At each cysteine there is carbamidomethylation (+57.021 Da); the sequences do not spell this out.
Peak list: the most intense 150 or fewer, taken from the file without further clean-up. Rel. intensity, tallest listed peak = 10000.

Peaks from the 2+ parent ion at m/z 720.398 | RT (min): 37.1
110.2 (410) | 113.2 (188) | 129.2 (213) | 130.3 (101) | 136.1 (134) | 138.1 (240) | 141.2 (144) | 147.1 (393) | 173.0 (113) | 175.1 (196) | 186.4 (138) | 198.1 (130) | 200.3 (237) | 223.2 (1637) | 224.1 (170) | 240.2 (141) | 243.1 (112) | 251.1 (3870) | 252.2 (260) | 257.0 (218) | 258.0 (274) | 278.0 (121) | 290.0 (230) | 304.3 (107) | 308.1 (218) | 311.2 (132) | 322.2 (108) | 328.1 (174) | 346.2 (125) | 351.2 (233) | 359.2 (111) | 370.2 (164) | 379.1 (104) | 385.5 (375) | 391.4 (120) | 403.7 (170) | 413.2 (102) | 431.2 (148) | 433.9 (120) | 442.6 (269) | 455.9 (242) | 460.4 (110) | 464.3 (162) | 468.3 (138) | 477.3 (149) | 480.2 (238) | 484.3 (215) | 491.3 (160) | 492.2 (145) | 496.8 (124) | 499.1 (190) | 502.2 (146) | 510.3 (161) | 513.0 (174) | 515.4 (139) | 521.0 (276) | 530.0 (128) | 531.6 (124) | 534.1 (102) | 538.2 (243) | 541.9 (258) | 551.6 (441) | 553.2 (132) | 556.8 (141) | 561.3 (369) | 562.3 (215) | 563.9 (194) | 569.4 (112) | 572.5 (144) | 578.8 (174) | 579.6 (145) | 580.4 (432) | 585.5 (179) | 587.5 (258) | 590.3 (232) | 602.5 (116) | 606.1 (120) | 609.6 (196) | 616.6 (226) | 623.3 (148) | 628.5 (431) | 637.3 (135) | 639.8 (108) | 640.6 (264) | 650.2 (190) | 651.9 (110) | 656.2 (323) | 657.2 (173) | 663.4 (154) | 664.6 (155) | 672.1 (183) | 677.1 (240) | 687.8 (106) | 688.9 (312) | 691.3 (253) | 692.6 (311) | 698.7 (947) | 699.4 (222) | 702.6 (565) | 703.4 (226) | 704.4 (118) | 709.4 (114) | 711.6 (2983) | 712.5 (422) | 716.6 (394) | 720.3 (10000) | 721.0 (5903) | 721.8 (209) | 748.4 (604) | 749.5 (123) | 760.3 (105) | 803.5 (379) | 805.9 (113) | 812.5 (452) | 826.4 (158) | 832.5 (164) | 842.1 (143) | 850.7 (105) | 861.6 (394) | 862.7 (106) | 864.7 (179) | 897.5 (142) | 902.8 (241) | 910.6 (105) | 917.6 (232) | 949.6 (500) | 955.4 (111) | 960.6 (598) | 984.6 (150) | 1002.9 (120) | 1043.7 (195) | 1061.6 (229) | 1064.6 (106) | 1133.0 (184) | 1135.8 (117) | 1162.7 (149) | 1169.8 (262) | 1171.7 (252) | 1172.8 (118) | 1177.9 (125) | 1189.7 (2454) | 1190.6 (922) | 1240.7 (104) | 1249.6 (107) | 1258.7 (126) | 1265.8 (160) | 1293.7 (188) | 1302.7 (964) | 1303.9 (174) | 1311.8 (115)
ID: HLGATVIGTVGSAEK, probability 99%
Molecular formula: C62H106N18O21 | Theoretical neutral mass: 1438.7780 Da | Explained intensity: 31% | Backbone bonds with an ion: 11 of 14 | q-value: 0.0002
Ions assigned: 129.2 y1-H2O, 147.1 y1, 223.2 a2, 251.1 b2, 308.1 b3, 480.2 b5, 491.3 y5, 561.3 b6-H2O, 590.3 y6, 691.3 y7, 692.6 b7, 711.6 parent-H2O^2+, 748.4 y8, 832.5 b9-H2O, 861.6 y9, 862.7 y9 iso1, 949.6 b10, 960.6 y10, 1061.6 y11, 1189.7 y13, 1190.6 y13 iso1, 1293.7 b14, 1302.7 y14, 1303.9 y14 iso1

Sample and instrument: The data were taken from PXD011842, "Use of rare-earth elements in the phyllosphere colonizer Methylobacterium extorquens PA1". Species sampled: Methylorubrum extorquens PA1. Recorded for this sample: strain: PA1; material: bacterial cells. Digestion protease: trypsin. Instrument and fragmentation method: Orbitrap Fusion, HCD. The fragment scans are low resolution (about ±0.5 m/z).